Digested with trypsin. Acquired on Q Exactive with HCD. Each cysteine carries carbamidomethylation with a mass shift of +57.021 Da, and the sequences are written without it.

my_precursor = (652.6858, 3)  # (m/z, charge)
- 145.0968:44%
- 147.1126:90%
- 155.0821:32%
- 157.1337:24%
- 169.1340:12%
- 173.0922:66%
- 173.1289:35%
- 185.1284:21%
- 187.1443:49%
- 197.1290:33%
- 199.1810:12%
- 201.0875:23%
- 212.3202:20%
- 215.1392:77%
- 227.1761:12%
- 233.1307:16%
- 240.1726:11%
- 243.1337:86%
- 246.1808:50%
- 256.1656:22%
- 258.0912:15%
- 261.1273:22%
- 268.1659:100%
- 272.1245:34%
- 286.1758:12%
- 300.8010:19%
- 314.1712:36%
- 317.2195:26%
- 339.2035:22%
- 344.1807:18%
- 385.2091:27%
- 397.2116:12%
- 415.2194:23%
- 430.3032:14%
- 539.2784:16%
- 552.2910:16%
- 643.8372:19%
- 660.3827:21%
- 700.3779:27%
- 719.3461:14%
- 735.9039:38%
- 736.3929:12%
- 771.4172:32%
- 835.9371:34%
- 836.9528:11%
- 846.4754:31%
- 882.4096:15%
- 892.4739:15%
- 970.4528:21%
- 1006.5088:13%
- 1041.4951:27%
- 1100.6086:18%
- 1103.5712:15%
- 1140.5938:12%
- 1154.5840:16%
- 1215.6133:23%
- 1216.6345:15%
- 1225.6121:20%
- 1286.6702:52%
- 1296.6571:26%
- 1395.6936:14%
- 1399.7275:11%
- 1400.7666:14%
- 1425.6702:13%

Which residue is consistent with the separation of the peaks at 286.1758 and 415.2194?
gap=129.0436; residue=glutamate (E); residue mass=129.0426

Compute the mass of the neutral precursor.
1955.036 Da, which is the difference m/z − 1.00728 multiplied by 3.

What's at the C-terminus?
That is lysine (K).

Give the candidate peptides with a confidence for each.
{"ATLEAAIADAEQRGELAVK": 0.99}

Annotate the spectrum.
y1 at 147.1126; y2 at 246.1808; y3 at 317.2195; y4 at 430.3032; y10 at 1100.6086; y11 at 1215.6133; y12 at 1286.6702; y12(2+) at 643.8372; y13(2+) at 700.3779; y14(2+) at 735.9039; y15(2+) at 771.4172; y16(2+) at 835.9371; y17(2+) at 892.4739; b2 at 173.0922; b3 at 286.1758; b4 at 415.2194; b2-H2O at 155.0821; b3-H2O at 268.1659; b4-H2O at 397.2116; b6-H2O at 539.2784; a2 at 145.0968; internal-AI-CO at 157.1337; internal-AI at 185.1284; internal-TL-CO at 187.1443; internal-TL-H2O at 197.1290; internal-EA at 201.0875; internal-TL at 215.1392; internal-LE at 243.1337; internal-AAI at 256.1656; internal-EAA at 272.1245; internal-LEA at 314.1712; internal-TLE at 344.1807; internal-LEAA at 385.2091

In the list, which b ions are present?
b2, b3 and b4.

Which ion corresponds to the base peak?
You are looking at b3-H2O at m/z 268.1659, which corresponds to the first 3 residues (ATL), charge 1+ after loss of water.

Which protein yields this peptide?
Keratin, type II cytoskeletal 8 (Krt8, Q10758), residues 329 to 347; number of other genes with the same peptide: 1.